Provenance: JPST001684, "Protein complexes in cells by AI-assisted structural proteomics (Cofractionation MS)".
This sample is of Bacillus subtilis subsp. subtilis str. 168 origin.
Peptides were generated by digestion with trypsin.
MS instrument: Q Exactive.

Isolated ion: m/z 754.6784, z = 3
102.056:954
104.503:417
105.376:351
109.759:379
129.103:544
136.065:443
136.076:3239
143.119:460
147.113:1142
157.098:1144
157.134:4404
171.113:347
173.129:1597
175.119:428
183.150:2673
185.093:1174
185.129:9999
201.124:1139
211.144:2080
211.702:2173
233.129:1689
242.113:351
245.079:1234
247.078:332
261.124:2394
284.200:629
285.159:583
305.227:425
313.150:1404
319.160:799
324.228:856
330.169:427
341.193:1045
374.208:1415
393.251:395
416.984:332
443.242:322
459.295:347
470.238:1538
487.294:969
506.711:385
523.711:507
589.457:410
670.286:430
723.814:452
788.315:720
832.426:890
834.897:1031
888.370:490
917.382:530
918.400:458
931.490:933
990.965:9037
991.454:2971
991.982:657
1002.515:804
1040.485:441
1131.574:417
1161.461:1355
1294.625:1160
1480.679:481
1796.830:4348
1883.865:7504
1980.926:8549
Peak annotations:
147.113	y1 +K
341.193	y3 +GH
470.238	y4 +E
917.382	y7 +NDW(diox)
523.711	y8^2+ +E
1161.461	y9 +D
788.315	y13^2+
888.370	y15^2+ +SI
261.124	b2 +YP
374.208	b3 +I
487.294	b4 +I
931.490	b8
129.103	y1-18
670.286	y5-18
233.129	a2
459.295	a4
102.056	Imm-E
136.076	Imm-Y
Candidates:
1) YPIISIEDGLDENDW(diox)EGHK [highly likely]
PTMs: dioxidation on W15
Elemental formula: C99H144N24O37
Theoretical neutral mass: 2261.0124 Da
Backbone bonds with an ion: 11 of 18
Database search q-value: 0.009
Protein match: Enolase (eno, P37869)
Position in protein: 281-299
Protein's organism: Bacillus subtilis
Observed mass: 2261.013 Da
Order not fixed by the main ion series: Y1-P2, S5-I6, E7-D8, G9-L10, N13-W15, G17-H18